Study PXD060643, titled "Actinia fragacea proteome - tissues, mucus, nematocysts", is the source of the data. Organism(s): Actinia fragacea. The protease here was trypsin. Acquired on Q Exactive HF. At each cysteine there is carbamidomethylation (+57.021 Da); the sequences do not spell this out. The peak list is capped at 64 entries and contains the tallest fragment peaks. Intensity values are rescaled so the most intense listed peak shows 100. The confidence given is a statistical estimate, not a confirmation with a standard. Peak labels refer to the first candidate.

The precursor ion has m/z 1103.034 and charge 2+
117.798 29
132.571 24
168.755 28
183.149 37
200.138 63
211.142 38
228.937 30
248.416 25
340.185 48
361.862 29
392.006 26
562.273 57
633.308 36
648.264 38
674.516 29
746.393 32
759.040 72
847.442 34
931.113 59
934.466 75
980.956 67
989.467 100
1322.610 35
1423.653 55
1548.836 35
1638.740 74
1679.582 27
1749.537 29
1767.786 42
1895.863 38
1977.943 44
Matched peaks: 183.149 = internal-LP-CO, 200.138 = a2, 211.142 = internal-LP, 340.185 = internal-PIE, 562.273 = y4, 633.308 = y5, 746.393 = y6, 847.442 = y7, 934.466 = y8, 980.956 = y17-NH3^2, 989.467 = y17^2, 1322.610 = y11, 1423.653 = y12, 1638.740 = y14, 1767.786 = y15, 1977.943 = y17
Hits:
* NLPIENTTDCLSTLANLCR	99%
Formula: C90H153N27O33S2; Calculated monoisotopic mass: 2204.0566 Da; From protein: Protein FAM49B-like (LOC116296881, A0A6P8I001); Residues: 214-232; Neutral mass: 2204.053 Da; Order taken from the database: N1-L2, P3-I4, N6-T7, D9-L11, N16-R19